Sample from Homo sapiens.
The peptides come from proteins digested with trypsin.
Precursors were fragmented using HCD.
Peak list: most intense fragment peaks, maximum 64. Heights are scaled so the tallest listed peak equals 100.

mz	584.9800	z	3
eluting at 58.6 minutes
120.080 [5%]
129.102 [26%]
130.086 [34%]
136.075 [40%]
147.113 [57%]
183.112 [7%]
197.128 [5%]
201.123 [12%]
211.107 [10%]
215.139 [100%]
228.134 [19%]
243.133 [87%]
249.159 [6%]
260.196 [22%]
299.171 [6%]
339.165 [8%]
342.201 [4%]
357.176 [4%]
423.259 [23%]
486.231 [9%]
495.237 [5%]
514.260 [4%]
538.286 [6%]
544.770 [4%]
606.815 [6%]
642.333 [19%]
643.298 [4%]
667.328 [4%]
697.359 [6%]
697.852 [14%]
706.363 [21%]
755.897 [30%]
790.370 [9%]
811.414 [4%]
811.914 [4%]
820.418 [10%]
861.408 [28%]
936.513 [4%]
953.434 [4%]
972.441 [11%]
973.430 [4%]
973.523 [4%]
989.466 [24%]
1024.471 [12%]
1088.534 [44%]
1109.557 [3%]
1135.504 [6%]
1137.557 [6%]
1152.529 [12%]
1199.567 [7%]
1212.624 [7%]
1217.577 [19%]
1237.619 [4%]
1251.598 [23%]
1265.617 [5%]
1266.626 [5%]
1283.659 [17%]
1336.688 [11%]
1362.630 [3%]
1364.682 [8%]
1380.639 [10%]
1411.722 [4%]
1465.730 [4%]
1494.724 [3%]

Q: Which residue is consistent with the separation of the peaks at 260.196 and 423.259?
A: Subtraction gives 163.063, which matches the residue mass of tyrosine (Y) (163.063).

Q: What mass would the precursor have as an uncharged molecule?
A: Result 1751.918 Da; calc: (m/z − 1.00728) × 3.

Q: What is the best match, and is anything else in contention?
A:
1) LEVQAFERIEDYIK | 0.99

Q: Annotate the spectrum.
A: 120.080 -> imm. F; 129.102 -> y1-H2O; 130.086 -> y1-NH3; 136.075 -> imm. Y; 147.113 -> y1; 215.139 -> a2; 228.134 -> int(VQ); 243.133 -> b2; 260.196 -> y2; 299.171 -> int(VQA); 339.165 -> int(EVQ-H2O); 342.201 -> b3; 357.176 -> int(EVQ); 423.259 -> y3; 514.260 -> int(RIED); 538.286 -> y4; 606.815 -> y9 2+; 642.333 -> y10 2+; 667.328 -> y5; 697.359 -> y11-H2O 2+; 697.852 -> y11-NH3 2+; 706.363 -> y11 2+; 755.897 -> y12 2+; 811.414 -> y13-H2O 2+; 811.914 -> y13-H2O 2+ isotope; 820.418 -> y13 2+; 936.513 -> y7; 1212.624 -> y9; 1266.626 -> y10-NH3; 1283.659 -> y10; 1411.722 -> y11

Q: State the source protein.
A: Calsequestrin-2 (CASQ2, O14958), residues 153 to 166.

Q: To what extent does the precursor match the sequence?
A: The calculated m/z equals 584.9771; accordingly, the error equals +5.0 ppm.

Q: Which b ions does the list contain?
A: b2 and b3.